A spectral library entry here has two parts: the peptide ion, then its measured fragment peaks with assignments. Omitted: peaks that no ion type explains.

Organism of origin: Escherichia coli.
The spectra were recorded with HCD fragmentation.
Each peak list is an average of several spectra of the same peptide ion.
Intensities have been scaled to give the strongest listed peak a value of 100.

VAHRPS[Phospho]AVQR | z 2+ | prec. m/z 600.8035
<peaks>
  110.072 | 2 imm H
  112.087 | 1 imm R-NH3
  175.119 | 6 y1
  303.178 | 1 y2
  308.172 | 2 b3
  464.273 | 5 b4
  466.762 | 2 y8-H3PO4++
  473.283 | 2 y4
  551.815 | 100 p-H3PO4++
  630.348 | 2 b6-H3PO4
  639.357 | 8 y6-H3PO4
  800.452 | 1 b8-H3PO4
  928.510 | 2 b9-H3PO4
</peaks>
Estimated probability: 99%

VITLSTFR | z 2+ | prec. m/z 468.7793
<peaks>
  72.081 | 38 imm V
  74.061 | 4 imm T
  86.097 | 100 imm L/I
  112.087 | 2 imm R-NH3
  120.081 | 25 imm F
  158.092 | 4 y1-NH3
  173.128 | 3 int. LS-CO
  175.119 | 23 y1
  183.113 | 3 int. LS-H2O
  185.165 | 63 a2
  201.123 | 4 int. LS
  213.160 | 17 b2
  231.114 | 4 int. TF-H2O
  249.123 | 2 int. TF
  296.196 | 4 b3-H2O
  305.161 | 5 y2-NH3
  314.208 | 3 b3
  322.187 | 2 y2
  406.209 | 2 y3-NH3
  423.235 | 2 y3
  493.241 | 2 y4-NH3
  510.267 | 18 y4
  623.351 | 12 y5
  706.383 | 6 y6-H2O
  707.376 | 2 y6-NH3
  724.398 | 60 y6
  837.483 | 4 y7
</peaks>
Estimated probability: 99%

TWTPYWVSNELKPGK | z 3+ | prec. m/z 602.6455
<peaks>
  129.103 | 100 y1-H2O
  130.087 | 41 y1-NH3
  136.076 | 50 imm Y
  147.113 | 65 y1
  159.092 | 62 imm W
  186.124 | 12 y2-H2O
  187.107 | 12 y2-NH3
  204.134 | 24 y2
  260.140 | 71 a2
  288.135 | 51 b2
  301.186 | 89 y3
  429.282 | 17 y4
  872.482 | 20 y8
  971.561 | 17 y9
</peaks>
Estimated probability: 99%